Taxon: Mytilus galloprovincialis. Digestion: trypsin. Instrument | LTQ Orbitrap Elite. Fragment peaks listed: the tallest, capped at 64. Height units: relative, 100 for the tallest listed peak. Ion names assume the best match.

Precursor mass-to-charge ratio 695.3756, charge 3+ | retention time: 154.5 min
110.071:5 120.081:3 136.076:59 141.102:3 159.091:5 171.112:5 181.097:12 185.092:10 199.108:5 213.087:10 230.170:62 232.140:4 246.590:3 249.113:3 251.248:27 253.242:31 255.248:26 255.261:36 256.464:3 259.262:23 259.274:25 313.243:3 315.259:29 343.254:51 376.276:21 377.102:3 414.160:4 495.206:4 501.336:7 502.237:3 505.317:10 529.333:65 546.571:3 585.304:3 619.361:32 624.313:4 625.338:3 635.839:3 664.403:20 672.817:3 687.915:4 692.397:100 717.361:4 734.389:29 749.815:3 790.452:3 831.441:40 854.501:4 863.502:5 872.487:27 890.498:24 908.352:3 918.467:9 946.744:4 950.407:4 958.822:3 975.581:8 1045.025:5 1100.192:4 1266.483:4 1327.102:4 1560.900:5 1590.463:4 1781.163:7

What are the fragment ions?
- 376.276: y_1 +K(tmt)
- 505.317: y_2 +E
- 619.361: y_3 +N
- 734.389: y_4 +D
- 831.441: y_5 +P
- 918.467: y_6 +S
- 343.254: b_1 +(tmt)-I
- 529.333: b_2 +W
- 692.397: b_3 +Y
- 890.498: b_5 +PT
- 717.361: y_4-NH3
- 872.487: b_5-H2O
- 315.259: a_1
- 501.336: a_2
- 664.403: a_3
- 171.112: int(PT-CO)
- 181.097: int(PT-H2O)
- 185.092: int(SP)
- 199.108: int(PT)
- 213.087: int(PD)
- 414.160: int(SPDN)
- 136.076: Y immonium
- 159.091: W immonium
- 230.170: cleaved tag

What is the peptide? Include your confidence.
{"(tmt)-IWYPTLYSPDNEK(tmt)": "confident, 99%"}

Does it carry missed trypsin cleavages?
Missed sites: 0.

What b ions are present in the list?
b1, b2, b3 and b5.

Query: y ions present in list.
y1, y2, y3, y4, y5 and y6.

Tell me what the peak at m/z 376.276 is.
At m/z 376.276: y_1, corresponding to the last residue (K), charge 1+.